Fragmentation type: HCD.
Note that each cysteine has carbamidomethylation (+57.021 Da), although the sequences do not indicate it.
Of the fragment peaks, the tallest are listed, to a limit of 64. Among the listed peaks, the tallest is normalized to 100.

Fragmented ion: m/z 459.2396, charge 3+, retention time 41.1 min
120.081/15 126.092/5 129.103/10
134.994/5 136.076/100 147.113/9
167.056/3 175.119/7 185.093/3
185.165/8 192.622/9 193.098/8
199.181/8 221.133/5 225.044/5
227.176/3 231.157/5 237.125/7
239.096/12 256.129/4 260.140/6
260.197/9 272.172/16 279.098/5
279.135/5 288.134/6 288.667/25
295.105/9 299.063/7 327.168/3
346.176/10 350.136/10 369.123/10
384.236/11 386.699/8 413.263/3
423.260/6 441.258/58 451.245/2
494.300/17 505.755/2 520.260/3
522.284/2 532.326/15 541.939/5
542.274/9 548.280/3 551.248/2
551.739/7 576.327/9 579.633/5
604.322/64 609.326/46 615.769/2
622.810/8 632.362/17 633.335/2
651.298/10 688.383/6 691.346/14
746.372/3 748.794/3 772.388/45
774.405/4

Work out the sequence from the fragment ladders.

The precursor ion at m/z 459.2396 carries charge 3+, so its neutral mass is 1374.697 Da.

The y-ion series, read from the C-terminus, with a start of 19.018 (water plus a proton):
y1 147.113: +128.095 = K
y2 260.197: +113.084 = L/I
y3 423.260: +163.063 = Y
y4 494.300: +71.040 = A
y5 609.326: +115.026 = D
y6 772.388: +163.062 = Y
From the end of the y ladder to the whole peptide (MH+): 603.32 = a gap (residues unknown)

b ladder as read from the N-terminus, with a proton (1.007) as the base:
b 384.236: +383.229 = a gap (residues unknown)
b 441.258: +57.022 = G
b 604.322: +163.064 = Y

These steps get as far as [gap 383.229]GYYDAYLK, leaving the gaps open. L = Leu or Ile.

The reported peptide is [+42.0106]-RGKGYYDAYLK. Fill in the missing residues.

383.229: [+42.0106]-RGK, 383.228 by calculation
The peptide's calculated mass is 1374.693 Da.

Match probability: 0.98
Peak annotations: 147.113 is y_1+; 260.197 is y_2+; 423.260 is y_3+; 494.300 is y_4+; 609.326 is y_5+; 772.388 is y_6+; 386.699 is y_6++; 384.236 is b_3+; 192.622 is b_3++; 441.258 is b_4+; 221.133 is b_4++; 604.322 is b_5+; 129.103 is y_1-H2O+; 413.263 is a_4+; 576.327 is a_5+; 279.098 is YD internal; 350.136 is YDA internal; 136.076 is imm Y